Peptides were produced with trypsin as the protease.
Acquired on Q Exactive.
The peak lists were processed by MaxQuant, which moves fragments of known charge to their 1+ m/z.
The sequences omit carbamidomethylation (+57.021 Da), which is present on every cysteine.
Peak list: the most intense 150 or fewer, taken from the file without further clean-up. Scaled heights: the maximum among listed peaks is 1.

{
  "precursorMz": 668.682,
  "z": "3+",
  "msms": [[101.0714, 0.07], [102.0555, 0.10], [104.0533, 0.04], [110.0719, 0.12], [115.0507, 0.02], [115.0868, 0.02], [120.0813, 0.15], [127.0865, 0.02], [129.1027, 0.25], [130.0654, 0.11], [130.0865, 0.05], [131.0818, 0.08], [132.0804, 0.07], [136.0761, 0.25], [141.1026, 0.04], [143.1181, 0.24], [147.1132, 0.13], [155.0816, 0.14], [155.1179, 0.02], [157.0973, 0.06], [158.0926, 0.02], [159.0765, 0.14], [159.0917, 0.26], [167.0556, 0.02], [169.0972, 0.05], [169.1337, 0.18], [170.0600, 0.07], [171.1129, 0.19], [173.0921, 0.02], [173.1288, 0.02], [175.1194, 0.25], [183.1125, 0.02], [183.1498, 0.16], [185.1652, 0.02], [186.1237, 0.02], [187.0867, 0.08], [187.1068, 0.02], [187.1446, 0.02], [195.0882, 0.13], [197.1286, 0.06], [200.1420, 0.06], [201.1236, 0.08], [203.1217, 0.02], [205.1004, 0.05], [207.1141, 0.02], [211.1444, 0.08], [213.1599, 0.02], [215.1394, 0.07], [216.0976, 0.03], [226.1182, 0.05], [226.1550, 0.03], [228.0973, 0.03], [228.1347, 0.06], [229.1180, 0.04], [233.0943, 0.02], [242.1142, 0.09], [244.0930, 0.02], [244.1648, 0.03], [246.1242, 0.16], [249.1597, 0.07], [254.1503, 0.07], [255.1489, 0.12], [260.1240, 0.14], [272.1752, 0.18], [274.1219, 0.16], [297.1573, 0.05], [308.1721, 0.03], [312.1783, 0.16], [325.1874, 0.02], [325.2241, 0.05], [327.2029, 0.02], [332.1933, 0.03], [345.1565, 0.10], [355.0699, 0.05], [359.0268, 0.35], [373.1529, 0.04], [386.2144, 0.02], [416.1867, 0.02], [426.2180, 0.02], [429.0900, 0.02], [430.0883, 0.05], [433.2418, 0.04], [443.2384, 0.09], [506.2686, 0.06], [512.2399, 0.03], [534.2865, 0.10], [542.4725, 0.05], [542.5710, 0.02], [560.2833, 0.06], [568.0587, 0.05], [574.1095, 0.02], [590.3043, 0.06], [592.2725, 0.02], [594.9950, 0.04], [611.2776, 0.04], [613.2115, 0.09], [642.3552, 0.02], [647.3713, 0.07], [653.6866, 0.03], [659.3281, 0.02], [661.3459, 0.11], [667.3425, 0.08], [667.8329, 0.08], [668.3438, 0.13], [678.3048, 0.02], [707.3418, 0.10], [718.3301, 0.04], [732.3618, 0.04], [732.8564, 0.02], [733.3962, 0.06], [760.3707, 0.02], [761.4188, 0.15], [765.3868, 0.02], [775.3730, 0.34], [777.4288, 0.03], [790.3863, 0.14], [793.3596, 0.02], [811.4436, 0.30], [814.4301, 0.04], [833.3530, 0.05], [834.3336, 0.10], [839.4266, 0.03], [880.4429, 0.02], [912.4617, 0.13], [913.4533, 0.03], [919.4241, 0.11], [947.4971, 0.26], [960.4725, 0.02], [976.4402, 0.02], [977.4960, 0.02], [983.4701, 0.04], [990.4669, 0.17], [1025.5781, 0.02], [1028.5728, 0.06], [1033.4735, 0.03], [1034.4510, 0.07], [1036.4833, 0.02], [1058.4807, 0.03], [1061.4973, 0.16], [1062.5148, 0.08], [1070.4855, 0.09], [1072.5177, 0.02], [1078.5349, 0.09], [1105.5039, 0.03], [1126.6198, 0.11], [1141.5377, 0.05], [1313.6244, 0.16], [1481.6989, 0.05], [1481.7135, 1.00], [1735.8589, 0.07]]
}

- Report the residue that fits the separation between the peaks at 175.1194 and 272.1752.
  Taking the difference yields 97.0558, in agreement with proline (P), residue mass 97.0528.

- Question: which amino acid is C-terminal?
  Arginine, written R.

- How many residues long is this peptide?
  Its length is 21 residues.

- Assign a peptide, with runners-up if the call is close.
  GIVGPVPATAASAHPGDFSPR [confident]

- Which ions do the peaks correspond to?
  110.0719: Imm-H
120.0813: Imm-F
143.1181: a2
158.0926: y1-17
171.1129: b2
175.1194: y1
254.1503: int(VGP)
272.1752: y2
327.2029: b4
506.2686: y4
732.3618: y15-18^2+
775.3730: y7
839.4266: y17^2+
983.4701: y9
1141.5377: y11
1313.6244: y13
1481.7135: y15

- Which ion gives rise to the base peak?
  The m/z 1481.7135 peak is y15, meaning the last 15 residues (PATAASAHPGDFSPR), charge 1+.

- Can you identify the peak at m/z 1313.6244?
  That peak, m/z 1313.6244, is y13: the last 13 residues (TAASAHPGDFSPR), charge 1+.